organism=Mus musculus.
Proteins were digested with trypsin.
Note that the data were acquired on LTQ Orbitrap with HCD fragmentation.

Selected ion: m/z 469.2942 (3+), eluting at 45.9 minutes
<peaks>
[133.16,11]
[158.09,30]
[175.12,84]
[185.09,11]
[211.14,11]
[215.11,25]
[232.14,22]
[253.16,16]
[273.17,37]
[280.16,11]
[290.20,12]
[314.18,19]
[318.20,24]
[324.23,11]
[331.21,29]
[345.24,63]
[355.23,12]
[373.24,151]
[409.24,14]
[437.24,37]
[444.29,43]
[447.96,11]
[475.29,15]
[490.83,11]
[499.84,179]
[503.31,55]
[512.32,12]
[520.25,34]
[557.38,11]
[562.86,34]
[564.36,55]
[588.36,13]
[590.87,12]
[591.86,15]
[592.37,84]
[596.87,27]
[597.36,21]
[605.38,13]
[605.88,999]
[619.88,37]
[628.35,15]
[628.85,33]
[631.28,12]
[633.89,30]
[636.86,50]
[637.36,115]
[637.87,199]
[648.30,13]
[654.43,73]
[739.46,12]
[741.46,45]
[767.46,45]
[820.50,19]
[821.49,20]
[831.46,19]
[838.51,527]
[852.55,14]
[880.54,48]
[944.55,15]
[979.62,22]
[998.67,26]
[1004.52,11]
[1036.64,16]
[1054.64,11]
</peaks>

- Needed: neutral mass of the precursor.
  1404.861 Da, found by subtracting 1.00728 from the m/z and multiplying the difference by 3.

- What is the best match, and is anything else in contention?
  [+32.0564]-VM[+15.9949]EK[+32.0564]PSPLLVGR, probability 90%

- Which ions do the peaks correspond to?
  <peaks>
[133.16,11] unassigned
[158.09,30] y1-NH3
[175.12,84] y1
[185.09,11] unassigned
[211.14,11] unassigned
[215.11,25] y2-NH3
[232.14,22] y2
[253.16,16] unassigned
[273.17,37] unassigned
[280.16,11] unassigned
[290.20,12] unassigned
[314.18,19] y3-NH3
[318.20,24] unassigned
[324.23,11] internal PLL
[331.21,29] y3
[345.24,63] internal K[+32.0564]PS
[355.23,12] unassigned
[373.24,151] unassigned
[409.24,14] unassigned
[437.24,37] internal M[+15.9949]EK[+32.0564]
[444.29,43] y4
[447.96,11] p-CH4SO+++
[475.29,15] unassigned
[490.83,11] y9-H2O++
[499.84,179] y9++
[503.31,55] unassigned
[512.32,12] unassigned
[520.25,34] unassigned
[557.38,11] y5
[562.86,34] unassigned
[564.36,55] y10++
[588.36,13] unassigned
[590.87,12] unassigned
[591.86,15] unassigned
[592.37,84] unassigned
[596.87,27] unassigned
[597.36,21] unassigned
[605.38,13] unassigned
[605.88,999] y11-CH4SO++
[619.88,37] unassigned
[628.35,15] unassigned
[628.85,33] unassigned
[631.28,12] unassigned
[633.89,30] unassigned
[636.86,50] unassigned
[637.36,115] unassigned
[637.87,199] y11++
[648.30,13] unassigned
[654.43,73] y6
[739.46,12] unassigned
[741.46,45] y7
[767.46,45] unassigned
[820.50,19] y8-H2O
[821.49,20] y8-NH3
[831.46,19] unassigned
[838.51,527] y8
[852.55,14] unassigned
[880.54,48] unassigned
[944.55,15] unassigned
[979.62,22] unassigned
[998.67,26] y9
[1004.52,11] unassigned
[1036.64,16] unassigned
[1054.64,11] unassigned
</peaks>